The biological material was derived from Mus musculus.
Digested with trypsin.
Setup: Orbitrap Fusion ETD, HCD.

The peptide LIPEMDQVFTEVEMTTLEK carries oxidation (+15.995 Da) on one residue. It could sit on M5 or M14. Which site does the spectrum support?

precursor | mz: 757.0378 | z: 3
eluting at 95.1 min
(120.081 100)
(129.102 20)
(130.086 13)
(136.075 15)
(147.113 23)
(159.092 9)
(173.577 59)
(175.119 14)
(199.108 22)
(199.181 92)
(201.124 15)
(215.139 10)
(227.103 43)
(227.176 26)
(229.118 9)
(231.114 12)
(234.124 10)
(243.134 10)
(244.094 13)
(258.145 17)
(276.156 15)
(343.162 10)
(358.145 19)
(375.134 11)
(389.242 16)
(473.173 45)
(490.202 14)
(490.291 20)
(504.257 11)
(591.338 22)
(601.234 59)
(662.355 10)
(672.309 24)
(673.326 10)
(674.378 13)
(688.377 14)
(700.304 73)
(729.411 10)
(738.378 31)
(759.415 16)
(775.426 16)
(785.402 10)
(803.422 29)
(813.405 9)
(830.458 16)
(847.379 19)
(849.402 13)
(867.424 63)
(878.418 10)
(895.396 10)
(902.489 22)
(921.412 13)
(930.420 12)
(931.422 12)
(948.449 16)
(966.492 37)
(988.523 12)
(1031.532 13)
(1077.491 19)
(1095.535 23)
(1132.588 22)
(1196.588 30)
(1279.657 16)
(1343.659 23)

ion(s): y6 at 738.378, y7 at 867.424 and y8 at 966.492 | fits: M14 | does not fit: M5. The site is M14: LIPEMDQVFTEVEM(ox)TTLEK.

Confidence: 99%
Marked peaks: 120.081 = imm(F), 129.102 = y1-H2O, 130.086 = y1-NH3, 147.113 = y1, 199.181 = a2, 227.176 = b2, 258.145 = y2-H2O, 276.156 = y2, 343.162 = int DQV, 358.145 = int PEM, 375.134 = int MDQ, 389.242 = y3, 473.173 = int PEMD, 490.291 = y4, 591.338 = y5, 601.234 = int PEMDQ, 674.378 = y6-CH4SO, 700.304 = int PEMDQV, 738.378 = y6, 803.422 = y7-CH4SO, 849.402 = y7-H2O, 867.424 = y7, 902.489 = y8-CH4SO, 966.492 = y8, 1031.532 = y9-CH4SO, 1095.535 = y9, 1132.588 = y10-CH4SO, 1196.588 = y10, 1279.657 = y11-CH4SO, 1343.659 = y11